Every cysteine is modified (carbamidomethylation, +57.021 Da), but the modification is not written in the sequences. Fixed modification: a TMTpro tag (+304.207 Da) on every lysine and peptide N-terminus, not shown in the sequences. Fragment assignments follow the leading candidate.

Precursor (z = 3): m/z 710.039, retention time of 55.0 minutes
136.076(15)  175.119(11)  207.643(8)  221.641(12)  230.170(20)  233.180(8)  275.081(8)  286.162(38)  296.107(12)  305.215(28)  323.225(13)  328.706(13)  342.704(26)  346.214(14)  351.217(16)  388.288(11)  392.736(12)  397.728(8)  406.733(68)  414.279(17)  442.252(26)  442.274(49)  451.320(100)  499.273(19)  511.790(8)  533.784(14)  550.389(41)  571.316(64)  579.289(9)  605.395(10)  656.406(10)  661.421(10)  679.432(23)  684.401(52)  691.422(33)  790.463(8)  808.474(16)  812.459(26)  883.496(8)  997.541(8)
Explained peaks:
  136.08 imm(Y)
  221.64 b1^2
  275.08 int NC
  286.16 b2^2
  305.22 cleaved tag
  342.70 b3^2
  397.73 b4-H2O^2
  406.73 b4^2
  414.28 a1
  442.25 b5^2
  442.27 b1
  451.32 y1
  499.27 b6^2
  550.39 y2
  571.32 b2
  579.29 b7^2
  656.41 a3
  661.42 y3-H2O
  679.43 y3
  684.40 b3
  790.46 y4-H2O
  808.47 y4
  812.46 b4
  883.50 b5
  997.54 b6
First choice: HELQANCYEEVK
Probability correct: 99%
Mods: only the fixed ones
Formula: C80[13C]14H148N20[15N]4O29S
Backbone bonds with an ion: 11 of 11
From protein: Cofilin-1 (Cfl1, P18760)

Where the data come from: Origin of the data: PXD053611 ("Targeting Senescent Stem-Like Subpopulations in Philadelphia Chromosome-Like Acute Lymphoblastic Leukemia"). Source species: Mus musculus. Digestion enzyme: trypsin. Which instrument and fragmentation? Q Exactive HF and HCD.